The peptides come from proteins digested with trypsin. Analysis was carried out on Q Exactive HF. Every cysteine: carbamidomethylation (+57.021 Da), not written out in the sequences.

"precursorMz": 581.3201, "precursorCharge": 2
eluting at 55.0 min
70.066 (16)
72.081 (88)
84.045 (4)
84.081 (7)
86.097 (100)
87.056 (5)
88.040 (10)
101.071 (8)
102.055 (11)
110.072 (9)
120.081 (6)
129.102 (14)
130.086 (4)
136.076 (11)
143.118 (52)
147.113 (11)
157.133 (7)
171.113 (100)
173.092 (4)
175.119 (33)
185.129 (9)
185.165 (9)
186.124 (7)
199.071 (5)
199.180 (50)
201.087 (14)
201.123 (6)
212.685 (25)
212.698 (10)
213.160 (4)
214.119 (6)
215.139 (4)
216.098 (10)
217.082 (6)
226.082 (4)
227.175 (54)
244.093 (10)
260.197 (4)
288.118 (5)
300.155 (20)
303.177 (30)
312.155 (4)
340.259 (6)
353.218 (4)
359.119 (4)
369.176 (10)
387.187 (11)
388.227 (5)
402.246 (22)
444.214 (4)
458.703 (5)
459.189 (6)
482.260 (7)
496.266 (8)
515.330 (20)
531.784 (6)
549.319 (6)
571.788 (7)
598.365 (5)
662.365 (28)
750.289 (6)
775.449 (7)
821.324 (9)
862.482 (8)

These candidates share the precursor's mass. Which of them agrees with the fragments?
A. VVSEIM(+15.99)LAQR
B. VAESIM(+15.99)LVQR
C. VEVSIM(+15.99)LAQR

Option B: VAESIM(+15.99)LVQR. Counting the matched b and y ions gives 3 for A, 13 for B and 3 for C.

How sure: confident, 99%
Fragment annotation: 72.081 is immonium V; 84.045 is immonium E-H2O; 86.097 is immonium L/I; 101.071 is immonium Q; 102.055 is immonium E; 143.118 is a2+; 171.113 is b2+; 173.092 is int(AE-CO); 175.119 is y1+; 185.165 is int(LV-CO); 199.071 is int(ES-H2O); 201.087 is int(AE); 201.123 is int(SI); 213.160 is int(LV); 217.082 is int(ES); 288.118 is int(AES); 300.155 is b3+; 303.177 is y2+; 369.176 is b4-H2O+; 387.187 is b4+; 388.227 is y6++; 402.246 is y3+; 482.260 is b5-H2O+; 496.266 is y8++; 515.330 is y4+; 531.784 is y9++; 549.319 is p-CH4SO++; 598.365 is y5-CH4SO+; 662.365 is y5+; 775.449 is y6+; 862.482 is y7+